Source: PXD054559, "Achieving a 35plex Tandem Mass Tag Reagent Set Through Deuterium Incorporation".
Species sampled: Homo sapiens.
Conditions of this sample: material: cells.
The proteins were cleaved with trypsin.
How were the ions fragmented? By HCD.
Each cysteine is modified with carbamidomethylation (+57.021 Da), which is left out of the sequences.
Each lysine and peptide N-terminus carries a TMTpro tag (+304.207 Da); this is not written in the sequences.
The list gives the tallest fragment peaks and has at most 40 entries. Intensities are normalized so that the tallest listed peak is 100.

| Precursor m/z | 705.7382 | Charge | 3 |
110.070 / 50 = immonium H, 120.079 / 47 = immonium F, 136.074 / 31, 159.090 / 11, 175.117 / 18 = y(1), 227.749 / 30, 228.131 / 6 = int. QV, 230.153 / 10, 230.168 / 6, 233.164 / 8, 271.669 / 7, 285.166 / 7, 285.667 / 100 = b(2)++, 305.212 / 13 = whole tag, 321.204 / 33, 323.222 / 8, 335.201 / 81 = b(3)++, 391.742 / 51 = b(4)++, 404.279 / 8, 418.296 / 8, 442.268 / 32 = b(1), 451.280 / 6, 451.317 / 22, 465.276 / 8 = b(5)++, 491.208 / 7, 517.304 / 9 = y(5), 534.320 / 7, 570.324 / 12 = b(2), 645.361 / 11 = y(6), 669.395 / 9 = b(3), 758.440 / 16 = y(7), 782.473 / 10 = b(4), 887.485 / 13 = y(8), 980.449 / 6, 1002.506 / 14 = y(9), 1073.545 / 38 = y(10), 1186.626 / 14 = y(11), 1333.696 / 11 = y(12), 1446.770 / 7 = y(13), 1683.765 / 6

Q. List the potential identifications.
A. HQVLFIADEIQTGLAR
Confidence: 99%